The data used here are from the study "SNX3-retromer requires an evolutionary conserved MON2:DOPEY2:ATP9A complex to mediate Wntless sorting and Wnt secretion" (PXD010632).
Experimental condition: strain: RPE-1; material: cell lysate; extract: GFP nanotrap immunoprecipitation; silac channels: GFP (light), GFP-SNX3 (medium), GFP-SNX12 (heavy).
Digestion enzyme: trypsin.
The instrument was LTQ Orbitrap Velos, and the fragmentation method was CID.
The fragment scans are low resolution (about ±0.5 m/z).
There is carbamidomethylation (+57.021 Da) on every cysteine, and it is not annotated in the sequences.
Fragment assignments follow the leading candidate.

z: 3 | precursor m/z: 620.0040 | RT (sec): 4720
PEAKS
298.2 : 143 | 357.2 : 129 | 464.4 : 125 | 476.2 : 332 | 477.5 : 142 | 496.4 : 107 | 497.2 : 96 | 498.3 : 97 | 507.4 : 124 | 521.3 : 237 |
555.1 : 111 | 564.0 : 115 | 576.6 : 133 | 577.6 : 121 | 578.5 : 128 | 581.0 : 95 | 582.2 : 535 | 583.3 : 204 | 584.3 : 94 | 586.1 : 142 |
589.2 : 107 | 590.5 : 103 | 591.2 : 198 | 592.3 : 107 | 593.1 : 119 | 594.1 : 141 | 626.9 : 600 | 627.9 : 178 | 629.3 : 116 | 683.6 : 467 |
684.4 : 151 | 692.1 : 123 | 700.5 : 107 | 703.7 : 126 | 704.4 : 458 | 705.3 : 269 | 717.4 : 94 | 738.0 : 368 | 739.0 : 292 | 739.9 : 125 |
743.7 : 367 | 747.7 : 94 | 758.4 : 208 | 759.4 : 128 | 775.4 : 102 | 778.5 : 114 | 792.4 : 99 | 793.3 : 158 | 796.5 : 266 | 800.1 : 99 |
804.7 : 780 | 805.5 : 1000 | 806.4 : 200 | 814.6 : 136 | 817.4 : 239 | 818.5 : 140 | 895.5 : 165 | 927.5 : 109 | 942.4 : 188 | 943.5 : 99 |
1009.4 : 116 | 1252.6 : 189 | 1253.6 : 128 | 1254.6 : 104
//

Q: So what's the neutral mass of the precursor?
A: 1856.990 Da, calculated as (m/z − 1.00728) × 3.

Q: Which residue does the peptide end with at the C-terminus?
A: Arginine (R)

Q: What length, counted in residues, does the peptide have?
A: The peptide is 15 residues long.

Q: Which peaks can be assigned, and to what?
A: 476.2 -> y3 | 521.3 -> b9²⁺ or y8²⁺ | 578.5 -> y9²⁺ | 582.2 -> y14³⁺ | 591.2 -> y4 | 626.9 -> y10²⁺ | 683.6 -> y11²⁺ | 692.1 -> b12²⁺ | 704.4 -> y5 | 705.3 -> y5 13C | 747.7 -> y12²⁺ | 804.7 -> y13²⁺ | 817.4 -> y6 or b7 | 1252.6 -> y10 | 1253.6 -> y10 13C

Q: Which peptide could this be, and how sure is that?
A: LK[Label:13C(6)15N(2)]NEIPNSHILDQYR[Label:13C(6)15N(4)] - firm

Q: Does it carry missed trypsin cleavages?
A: No missed sites.

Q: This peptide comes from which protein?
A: Cystathionine beta-synthase (CBS, P35520), residues 210 to 224.

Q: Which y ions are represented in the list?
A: y3, y4, y5, y9, y10, y11, y12, y13 and y14.